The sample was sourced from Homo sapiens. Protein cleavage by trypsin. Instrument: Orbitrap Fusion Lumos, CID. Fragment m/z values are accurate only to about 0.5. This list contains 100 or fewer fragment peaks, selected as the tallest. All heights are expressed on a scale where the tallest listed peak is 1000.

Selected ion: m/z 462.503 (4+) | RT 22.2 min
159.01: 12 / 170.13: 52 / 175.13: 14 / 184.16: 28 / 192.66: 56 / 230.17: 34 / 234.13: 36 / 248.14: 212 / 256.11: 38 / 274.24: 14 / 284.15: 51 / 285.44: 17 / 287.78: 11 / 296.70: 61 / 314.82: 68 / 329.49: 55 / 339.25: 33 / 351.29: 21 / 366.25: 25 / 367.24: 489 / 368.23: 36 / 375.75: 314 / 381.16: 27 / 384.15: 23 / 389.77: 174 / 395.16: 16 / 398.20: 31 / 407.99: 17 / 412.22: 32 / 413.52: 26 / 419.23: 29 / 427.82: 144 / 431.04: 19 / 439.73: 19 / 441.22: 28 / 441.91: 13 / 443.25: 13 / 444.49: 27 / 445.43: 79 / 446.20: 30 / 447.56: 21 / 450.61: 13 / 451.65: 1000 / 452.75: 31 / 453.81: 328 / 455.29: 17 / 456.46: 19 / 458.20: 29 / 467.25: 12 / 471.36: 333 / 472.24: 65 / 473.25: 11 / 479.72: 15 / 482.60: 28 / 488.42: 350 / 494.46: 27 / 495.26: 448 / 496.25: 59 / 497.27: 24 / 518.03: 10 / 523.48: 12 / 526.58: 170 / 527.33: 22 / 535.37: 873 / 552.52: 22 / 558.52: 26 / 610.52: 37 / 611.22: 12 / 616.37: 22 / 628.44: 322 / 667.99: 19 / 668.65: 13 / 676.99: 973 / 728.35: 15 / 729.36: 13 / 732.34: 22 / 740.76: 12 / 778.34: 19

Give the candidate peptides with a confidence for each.
(+229.16)-HQPWQSPERPLSR [secure, 99%]

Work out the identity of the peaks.
248.14 [b2++], 339.25 [a1+], 367.24 [b1+], 368.23 [b1+ isotope], 389.77 [b4++], 427.82 [y7++], 451.65 [y11+++], 453.81 [b5++], 471.36 [y8++], 488.42 [b6-H2O++ or y12-H2O+++], 495.26 [b2+], 496.25 [b2+ isotope], 526.58 [y9-H2O++ or y9-NH3++], 535.37 [y9++], 628.44 [y5+ or y10++], 676.99 [y11++]